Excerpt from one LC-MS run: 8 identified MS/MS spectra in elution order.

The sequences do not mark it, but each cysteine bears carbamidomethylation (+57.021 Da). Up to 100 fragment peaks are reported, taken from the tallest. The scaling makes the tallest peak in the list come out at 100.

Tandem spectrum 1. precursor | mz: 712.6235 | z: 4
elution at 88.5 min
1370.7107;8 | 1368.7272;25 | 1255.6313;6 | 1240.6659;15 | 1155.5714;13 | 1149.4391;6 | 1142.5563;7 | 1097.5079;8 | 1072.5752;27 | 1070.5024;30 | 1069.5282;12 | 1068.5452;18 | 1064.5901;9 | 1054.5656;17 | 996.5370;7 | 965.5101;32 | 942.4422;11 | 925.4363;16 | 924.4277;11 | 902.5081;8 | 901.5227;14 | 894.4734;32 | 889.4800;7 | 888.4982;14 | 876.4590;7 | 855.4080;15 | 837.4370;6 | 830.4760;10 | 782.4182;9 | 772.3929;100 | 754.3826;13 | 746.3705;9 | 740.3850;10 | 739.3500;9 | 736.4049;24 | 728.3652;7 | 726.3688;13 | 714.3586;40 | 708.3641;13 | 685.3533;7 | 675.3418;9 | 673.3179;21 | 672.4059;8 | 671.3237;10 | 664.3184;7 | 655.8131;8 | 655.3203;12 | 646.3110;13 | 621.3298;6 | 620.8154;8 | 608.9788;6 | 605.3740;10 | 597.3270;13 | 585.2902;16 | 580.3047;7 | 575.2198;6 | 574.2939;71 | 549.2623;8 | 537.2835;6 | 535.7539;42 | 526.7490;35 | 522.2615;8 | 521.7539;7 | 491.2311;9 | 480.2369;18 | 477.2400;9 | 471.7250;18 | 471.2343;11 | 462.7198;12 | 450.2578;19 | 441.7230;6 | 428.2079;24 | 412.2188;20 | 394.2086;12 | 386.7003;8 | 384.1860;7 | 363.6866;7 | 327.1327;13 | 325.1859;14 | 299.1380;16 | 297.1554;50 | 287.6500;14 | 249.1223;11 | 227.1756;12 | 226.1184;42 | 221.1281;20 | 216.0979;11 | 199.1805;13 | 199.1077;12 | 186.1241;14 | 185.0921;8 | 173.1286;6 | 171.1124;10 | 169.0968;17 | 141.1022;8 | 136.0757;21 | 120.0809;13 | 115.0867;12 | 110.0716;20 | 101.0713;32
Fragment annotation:
mz,ion
101.0713,immonium Q
110.0716,immonium H
199.1805,a(2)+
216.0979,internal TGG
227.1756,b(2)+
287.6500,y(6)++
297.1554,internal PAQ
325.1859,internal PQV
384.1860,internal SPAQ
386.7003,y(8)++
394.2086,internal PAQP
412.2188,internal PQVS
441.7230,y(9)-H2O++
477.2400,y(5)+
574.2939,y(6)+
580.3047,internal PQVSPA
605.3740,b(5)+
621.3298,internal PAQPQV
675.3418,y(7)+
708.3641,prec-NH3++++
740.3850,y(15)++
754.3826,y(8)-H2O+
772.3929,y(8)+
888.4982,b(8)+
965.5101,b(19)-H2O++
1054.5656,b(10)-H2O+
1068.5452,y(11)+
1072.5752,b(10)+
1155.5714,y(12)+
1240.6659,b(12)+
1368.7272,b(13)+
Peptide matches:
#1 ILIQHPDAPSPAQPQVSPAQPTPSTGGR (0.90)

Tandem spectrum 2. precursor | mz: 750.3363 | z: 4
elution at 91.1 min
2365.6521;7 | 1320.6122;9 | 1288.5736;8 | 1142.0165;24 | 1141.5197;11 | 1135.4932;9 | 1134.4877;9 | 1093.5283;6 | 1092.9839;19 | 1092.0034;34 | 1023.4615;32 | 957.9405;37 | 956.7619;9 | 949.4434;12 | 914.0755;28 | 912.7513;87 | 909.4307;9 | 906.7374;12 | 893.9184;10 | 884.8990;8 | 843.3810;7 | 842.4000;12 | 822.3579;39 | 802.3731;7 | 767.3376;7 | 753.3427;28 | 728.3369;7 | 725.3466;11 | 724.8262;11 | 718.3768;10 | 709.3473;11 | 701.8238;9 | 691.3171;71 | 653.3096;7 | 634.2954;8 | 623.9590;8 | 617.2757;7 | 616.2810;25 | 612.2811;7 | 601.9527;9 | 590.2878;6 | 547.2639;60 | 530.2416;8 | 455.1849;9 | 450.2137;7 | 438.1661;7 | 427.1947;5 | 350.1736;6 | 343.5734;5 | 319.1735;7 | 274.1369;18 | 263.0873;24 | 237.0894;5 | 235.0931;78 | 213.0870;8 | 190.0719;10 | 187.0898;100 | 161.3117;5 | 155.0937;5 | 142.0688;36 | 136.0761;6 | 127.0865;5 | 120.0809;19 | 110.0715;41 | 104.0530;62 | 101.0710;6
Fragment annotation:
mz,ion
101.0710,immonium Q
104.0530,immonium M
110.0715,immonium H
120.0809,immonium F
213.0870,internal PD
235.0931,a(2)+
263.0873,b(2)+
274.1369,y(5)++
319.1735,y(3)+
450.2137,y(4)+
455.1849,internal PDNGA
530.2416,y(5)-NH3+
547.2639,y(5)+
616.2810,y(12)++
617.2757,y(6)-NH3+
634.2954,y(6)+
691.3171,y(7)+
728.3369,y(20)+++
822.3579,y(8)+
912.7513,y(26)+++
957.9405,y(18)-NH3++
1023.4615,y(19)++
1092.0034,y(20)++
1134.4877,y(11)+
1135.4932,y(11)+ isotope
1141.5197,y(21)++
1142.0165,y(21)++ isotope
1288.5736,y(13)+
Peptide matches:
#1 MMPDNGAVHNDRFPQGPPSQMGSPMGSR (0.90)

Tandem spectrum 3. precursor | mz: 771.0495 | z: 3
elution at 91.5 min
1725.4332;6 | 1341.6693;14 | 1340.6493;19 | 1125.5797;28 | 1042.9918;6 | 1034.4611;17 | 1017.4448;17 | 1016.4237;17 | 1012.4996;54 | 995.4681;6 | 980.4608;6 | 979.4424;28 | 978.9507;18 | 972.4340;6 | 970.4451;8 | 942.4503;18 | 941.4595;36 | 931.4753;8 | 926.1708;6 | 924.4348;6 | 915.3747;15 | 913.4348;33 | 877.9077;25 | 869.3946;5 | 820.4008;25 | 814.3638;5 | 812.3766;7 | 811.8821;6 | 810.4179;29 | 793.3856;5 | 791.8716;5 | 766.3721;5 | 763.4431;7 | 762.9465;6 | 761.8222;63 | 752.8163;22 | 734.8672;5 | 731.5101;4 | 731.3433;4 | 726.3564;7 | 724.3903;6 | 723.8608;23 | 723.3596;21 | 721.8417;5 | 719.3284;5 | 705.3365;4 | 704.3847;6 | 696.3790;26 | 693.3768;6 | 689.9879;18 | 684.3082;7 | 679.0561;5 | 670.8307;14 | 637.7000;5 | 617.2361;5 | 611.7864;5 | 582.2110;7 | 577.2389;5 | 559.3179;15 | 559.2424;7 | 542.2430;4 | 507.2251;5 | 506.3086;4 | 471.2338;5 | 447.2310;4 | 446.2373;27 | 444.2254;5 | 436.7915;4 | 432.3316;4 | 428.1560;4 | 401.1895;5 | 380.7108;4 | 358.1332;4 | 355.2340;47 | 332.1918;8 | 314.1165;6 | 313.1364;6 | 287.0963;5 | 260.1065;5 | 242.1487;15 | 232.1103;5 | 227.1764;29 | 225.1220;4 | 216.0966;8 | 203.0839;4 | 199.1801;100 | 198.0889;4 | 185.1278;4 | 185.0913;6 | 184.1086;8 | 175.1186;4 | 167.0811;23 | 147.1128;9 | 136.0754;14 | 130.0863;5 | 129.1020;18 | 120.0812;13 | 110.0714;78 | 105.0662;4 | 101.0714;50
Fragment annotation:
mz,ion
101.0714,immonium Q
110.0714,immonium H
129.1020,y(1)-H2O+
130.0863,y(1)-NH3+
147.1128,y(1)+
185.1278,internal LA
198.0889,internal QS-H2O
199.1801,a(2)+
203.0839,internal MA
216.0966,internal QS
227.1764,b(2)+
232.1103,internal QM-CO
242.1487,internal IQ
260.1065,internal QM
287.0963,internal DGN
332.1918,y(3)+
355.2340,b(3)+
358.1332,internal ADGN
444.2254,internal IQMA
446.2373,y(4)+
471.2338,y(8)++
559.3179,y(5)+
670.8307,y(12)++
696.3790,y(6)+
726.3564,y(13)-NH3++
734.8672,y(13)++
793.3856,y(7)-NH3+
810.4179,y(7)+
811.8821,y(15)-NH3++
812.3766,y(15)-NH3++ isotope
820.4008,y(15)++
869.3946,y(16)-NH3++
877.9077,y(16)++
913.4348,y(17)++
924.4348,y(8)-NH3+
941.4595,y(8)+
970.4451,y(18)-NH3++
978.9507,y(18)++
995.4681,y(9)-NH3+
1012.4996,y(9)+
1034.4611,y(19)-NH3++
1042.9918,y(19)++
1125.5797,y(10)+
Peptide matches:
#1 LIQMADGNQSQLAMNHLNGQK (0.99)

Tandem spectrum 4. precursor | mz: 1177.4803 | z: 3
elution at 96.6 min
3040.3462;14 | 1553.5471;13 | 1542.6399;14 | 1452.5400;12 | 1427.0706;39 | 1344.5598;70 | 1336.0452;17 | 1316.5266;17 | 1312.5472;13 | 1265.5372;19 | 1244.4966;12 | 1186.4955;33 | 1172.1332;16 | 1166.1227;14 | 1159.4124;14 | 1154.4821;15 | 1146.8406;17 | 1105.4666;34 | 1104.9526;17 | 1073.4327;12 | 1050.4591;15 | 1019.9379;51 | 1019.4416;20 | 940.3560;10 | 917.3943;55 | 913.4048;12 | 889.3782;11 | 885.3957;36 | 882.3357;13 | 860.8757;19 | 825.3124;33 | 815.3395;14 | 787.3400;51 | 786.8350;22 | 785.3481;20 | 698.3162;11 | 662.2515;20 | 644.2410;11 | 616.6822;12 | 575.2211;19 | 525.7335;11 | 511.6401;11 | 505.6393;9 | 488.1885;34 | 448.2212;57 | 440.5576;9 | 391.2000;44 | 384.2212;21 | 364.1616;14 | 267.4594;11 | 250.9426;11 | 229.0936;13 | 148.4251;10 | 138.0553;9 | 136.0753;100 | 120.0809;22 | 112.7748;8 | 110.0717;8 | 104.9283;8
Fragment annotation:
mz,ion
110.0717,immonium H
120.0809,immonium F
136.0753,immonium Y
229.0936,internal GNG
384.2212,y(4)-CH4SO+
391.2000,y(3)+
448.2212,y(4)+
488.1885,b(7)-H2O+
525.7335,y(9)++
575.2211,b(8)-H2O+
662.2515,b(9)-H2O+
698.3162,y(6)+
785.3481,y(7)+
786.8350,y(14)++
825.3124,b(10)-H2O+
882.3357,b(11)-H2O+
885.3957,y(17)-CH4SO++
913.4048,y(8)+
917.3943,y(17)++
1019.4416,y(19)++
1050.4591,y(9)+
1104.9526,y(21)++
1159.4124,b(14)+
1186.4955,y(22)++
1265.5372,y(11)+
1312.5472,y(26)-CH4SO++
1336.0452,y(26)-NH3++
1344.5598,y(26)++
Peptide matches:
#1 YGGGGGGSSYGGSDYGNGFGGFGSYSQHQSSYGPM(ox)K (0.90)

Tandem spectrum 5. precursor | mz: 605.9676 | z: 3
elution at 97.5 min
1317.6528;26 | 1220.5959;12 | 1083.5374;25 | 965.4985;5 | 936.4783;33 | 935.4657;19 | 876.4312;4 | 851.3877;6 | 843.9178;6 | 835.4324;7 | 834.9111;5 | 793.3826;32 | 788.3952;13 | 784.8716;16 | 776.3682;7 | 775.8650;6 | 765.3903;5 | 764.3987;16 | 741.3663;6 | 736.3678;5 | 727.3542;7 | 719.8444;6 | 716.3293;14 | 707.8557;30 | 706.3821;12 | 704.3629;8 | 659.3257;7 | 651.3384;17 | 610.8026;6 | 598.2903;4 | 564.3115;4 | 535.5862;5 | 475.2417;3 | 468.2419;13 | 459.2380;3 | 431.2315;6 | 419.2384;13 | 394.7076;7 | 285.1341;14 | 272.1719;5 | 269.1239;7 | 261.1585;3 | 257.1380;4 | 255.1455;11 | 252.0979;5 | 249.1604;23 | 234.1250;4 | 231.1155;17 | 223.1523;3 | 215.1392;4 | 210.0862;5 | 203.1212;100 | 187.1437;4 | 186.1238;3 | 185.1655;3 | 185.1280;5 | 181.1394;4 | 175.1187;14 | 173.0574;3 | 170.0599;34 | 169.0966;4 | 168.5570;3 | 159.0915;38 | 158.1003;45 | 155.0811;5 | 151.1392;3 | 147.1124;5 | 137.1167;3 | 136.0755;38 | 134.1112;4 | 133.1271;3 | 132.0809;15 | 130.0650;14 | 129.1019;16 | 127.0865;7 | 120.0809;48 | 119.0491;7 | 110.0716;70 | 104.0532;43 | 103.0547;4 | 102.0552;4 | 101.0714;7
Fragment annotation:
mz,ion
102.0552,immonium E
104.0532,immonium M
110.0716,immonium H
120.0809,immonium F
127.0865,internal GP-CO
155.0811,internal GP
175.1187,y(1)+
203.1212,a(2)+
231.1155,b(2)+
255.1455,y(2)-NH3+
257.1380,internal HF-CO
269.1239,internal NGP
272.1719,y(2)+
285.1341,internal HF
419.2384,y(3)+
610.8026,y(10)++
659.3257,y(11)++
706.3821,y(6)+
707.8557,y(12)++
716.3293,b(7)-NH3+
727.3542,y(13)-H2O++
736.3678,y(13)++
784.8716,y(14)-NH3++
793.3826,y(14)++
835.4324,y(7)+
936.4783,y(8)+
1083.5374,y(9)+
1220.5959,y(10)+
1317.6528,y(11)+
Peptide matches:
#1 MVNGPPHFTESTVFPR (0.99)

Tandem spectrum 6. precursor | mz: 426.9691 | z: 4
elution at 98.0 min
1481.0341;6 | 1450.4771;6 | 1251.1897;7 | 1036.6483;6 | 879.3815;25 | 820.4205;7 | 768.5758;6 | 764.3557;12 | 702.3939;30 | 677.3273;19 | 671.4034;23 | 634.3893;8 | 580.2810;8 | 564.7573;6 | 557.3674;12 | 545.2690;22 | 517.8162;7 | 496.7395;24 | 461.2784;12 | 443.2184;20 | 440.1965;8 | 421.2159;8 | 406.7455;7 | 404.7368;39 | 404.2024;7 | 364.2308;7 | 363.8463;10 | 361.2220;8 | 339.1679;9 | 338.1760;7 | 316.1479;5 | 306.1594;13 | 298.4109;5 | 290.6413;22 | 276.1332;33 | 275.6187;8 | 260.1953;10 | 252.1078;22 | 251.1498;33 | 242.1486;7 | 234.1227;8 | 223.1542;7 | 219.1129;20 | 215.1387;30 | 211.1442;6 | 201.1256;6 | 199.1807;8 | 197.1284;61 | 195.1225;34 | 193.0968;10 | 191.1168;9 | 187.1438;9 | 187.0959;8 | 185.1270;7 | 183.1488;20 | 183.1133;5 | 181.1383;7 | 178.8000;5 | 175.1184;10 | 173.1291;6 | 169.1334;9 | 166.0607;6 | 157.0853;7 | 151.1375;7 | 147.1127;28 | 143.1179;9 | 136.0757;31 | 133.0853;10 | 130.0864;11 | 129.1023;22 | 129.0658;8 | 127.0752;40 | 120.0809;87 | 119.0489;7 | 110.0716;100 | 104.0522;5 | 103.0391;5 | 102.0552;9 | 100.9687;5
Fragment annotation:
mz,ion
104.0522,immonium M
110.0716,immonium H
120.0809,immonium F
175.1184,y(1)+
191.1168,a(2)+
219.1129,b(2)+
242.1486,internal AGL
276.1332,b(3)+
290.6413,y(4)++
306.1594,y(2)+
316.1479,internal LDS
339.1679,y(5)++
363.8463,y(9)+++
440.1965,y(7)++
443.2184,y(3)+
496.7395,y(8)++
545.2690,y(9)++
580.2810,y(4)+
677.3273,y(5)+
764.3557,y(6)+
879.3815,y(7)+
Peptide matches:
#1 FAGLLNPLDSPHHMR (0.90)

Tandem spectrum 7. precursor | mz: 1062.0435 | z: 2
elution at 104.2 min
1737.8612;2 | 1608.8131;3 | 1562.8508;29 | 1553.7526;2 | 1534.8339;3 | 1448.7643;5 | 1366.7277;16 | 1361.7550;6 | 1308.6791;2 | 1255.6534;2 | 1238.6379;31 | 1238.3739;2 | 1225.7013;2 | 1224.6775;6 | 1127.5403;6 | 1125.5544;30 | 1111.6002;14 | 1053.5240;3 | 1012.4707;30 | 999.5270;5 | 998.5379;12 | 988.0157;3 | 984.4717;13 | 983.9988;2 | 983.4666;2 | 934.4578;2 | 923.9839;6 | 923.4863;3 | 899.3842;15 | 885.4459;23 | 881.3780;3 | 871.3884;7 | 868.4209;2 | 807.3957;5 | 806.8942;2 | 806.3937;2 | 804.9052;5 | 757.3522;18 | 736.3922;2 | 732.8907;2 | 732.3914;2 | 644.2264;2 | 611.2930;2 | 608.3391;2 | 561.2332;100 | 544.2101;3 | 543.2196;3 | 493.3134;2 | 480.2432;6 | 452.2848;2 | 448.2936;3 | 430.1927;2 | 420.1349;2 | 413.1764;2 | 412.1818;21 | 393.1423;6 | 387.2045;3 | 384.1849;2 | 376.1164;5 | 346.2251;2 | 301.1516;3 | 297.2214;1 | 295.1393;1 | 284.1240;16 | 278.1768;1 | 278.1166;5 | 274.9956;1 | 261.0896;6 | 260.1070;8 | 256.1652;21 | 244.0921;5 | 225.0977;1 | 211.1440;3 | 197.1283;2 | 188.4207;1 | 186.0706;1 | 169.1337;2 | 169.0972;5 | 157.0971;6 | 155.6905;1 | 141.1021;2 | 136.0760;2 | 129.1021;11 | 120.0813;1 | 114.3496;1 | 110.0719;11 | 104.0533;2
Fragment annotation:
mz,ion
104.0533,immonium M
110.0719,immonium H
129.1021,a(2)+
141.1021,internal PA-CO
157.0971,b(2)+
169.0972,internal PA
169.1337,internal PV-CO
197.1283,internal PV
225.0977,internal SH
244.0921,internal DQ
256.1652,b(3)+
260.1070,y(2)-H2O+
261.0896,y(2)-NH3+
278.1166,y(2)+
284.1240,internal PAD
376.1164,y(3)-NH3+
387.2045,b(4)+
393.1423,y(3)+
412.1818,internal PADQ
420.1349,internal MQC
480.2432,internal PVPAD
543.2196,y(5)-H2O+
544.2101,y(5)-NH3+
561.2332,y(5)+
732.3914,b(13)++
732.8907,b(13)++ isotope
757.3522,y(7)+
804.9052,y(14)++
868.4209,y(8)-NH3+
871.3884,a(8)+
881.3780,b(8)-H2O+
885.4459,y(8)+
899.3842,b(8)+
923.4863,b(17)++
934.4578,y(16)++
983.9988,y(17)++
984.4717,a(9)+
998.5379,y(9)+
1012.4707,b(9)+
1053.5240,prec-NH3++
1111.6002,y(10)+
1125.5544,b(10)+
1238.6379,b(11)+
1361.7550,y(12)+
1366.7277,b(12)+
1448.7643,y(13)+
1562.8508,b(14)+
1608.8131,y(14)+
Peptide matches:
#1 GVVMQCSHLILKPVPADQM (0.99)

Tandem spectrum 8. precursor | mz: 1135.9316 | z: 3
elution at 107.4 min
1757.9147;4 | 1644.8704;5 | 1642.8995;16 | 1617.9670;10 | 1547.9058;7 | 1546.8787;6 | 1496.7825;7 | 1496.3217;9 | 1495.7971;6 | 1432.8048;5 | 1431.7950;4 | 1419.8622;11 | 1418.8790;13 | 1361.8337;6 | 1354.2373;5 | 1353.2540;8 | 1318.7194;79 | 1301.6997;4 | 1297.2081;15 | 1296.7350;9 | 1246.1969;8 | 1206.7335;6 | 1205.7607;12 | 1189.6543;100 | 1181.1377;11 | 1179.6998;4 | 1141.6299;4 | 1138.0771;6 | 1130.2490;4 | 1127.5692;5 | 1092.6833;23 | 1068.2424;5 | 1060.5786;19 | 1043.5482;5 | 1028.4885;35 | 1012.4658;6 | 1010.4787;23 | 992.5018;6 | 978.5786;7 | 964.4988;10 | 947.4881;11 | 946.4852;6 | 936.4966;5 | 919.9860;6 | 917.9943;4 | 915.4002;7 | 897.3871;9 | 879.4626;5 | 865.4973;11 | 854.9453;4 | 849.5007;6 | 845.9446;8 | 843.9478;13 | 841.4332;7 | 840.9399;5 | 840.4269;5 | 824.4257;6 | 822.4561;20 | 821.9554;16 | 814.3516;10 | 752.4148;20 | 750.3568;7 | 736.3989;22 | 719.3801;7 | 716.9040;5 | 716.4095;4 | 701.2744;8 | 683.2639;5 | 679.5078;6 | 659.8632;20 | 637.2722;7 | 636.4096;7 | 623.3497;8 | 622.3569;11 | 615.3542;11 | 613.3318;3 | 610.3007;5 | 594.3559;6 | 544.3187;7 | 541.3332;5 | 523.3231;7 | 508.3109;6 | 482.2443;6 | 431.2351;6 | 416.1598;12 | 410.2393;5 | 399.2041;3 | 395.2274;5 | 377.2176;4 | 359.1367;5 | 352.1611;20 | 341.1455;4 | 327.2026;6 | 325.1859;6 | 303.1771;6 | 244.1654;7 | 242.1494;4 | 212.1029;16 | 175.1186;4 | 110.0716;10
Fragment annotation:
mz,ion
110.0716,immonium H
175.1186,y(1)+
212.1029,internal NP
242.1494,internal LQ
303.1771,y(3)+
325.1859,internal PNI
341.1455,internal PNE
352.1611,b(5)-CH4SO+
359.1367,b(4)+
395.2274,internal IPPS
399.2041,internal PGMI
416.1598,b(5)+
431.2351,y(4)+
508.3109,internal PPSIL
544.3187,y(5)+
613.3318,internal PGMITI
615.3542,y(6)+
622.3569,internal PPSILN
637.2722,b(8)-CH4SO+
659.8632,y(12)++
683.2639,b(8)-H2O+
701.2744,b(8)+
716.4095,y(13)++
750.3568,b(9)-CH4SO+
752.4148,y(7)+
814.3516,b(9)+
821.9554,y(15)++
822.4561,y(15)++ isotope
865.4973,y(8)+
897.3871,b(10)-H2O+
915.4002,b(10)+
978.5786,y(9)+
1010.4787,b(11)-H2O+
1028.4885,b(11)+
1130.2490,prec-NH3+++
1181.1377,y(22)-NH3++
1189.6543,y(22)++
1246.1969,y(23)++
1301.6997,y(12)-NH3+
1318.7194,y(12)+
1353.2540,y(25)++
1431.7950,y(13)+
1432.8048,y(13)+ isotope
1495.7971,y(28)++
1642.8995,y(15)+
Peptide matches:
#1 M(ox)GPGGPGMITIPPSILNNPNIPNEIIHALQAGR (0.98)

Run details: Sample organism: Homo sapiens. Sample conditions: material: cultured cells; method: SILAC triplex (light, medium, heavy), Q Exactive HCD DDA; mixed cell types: embryonic stem cells, embryonic stem cell-derived MSC, bone marrow-derived MSC; extract: chromatin-bound protein fraction; fraction: 8. Fragmentation type: HCD.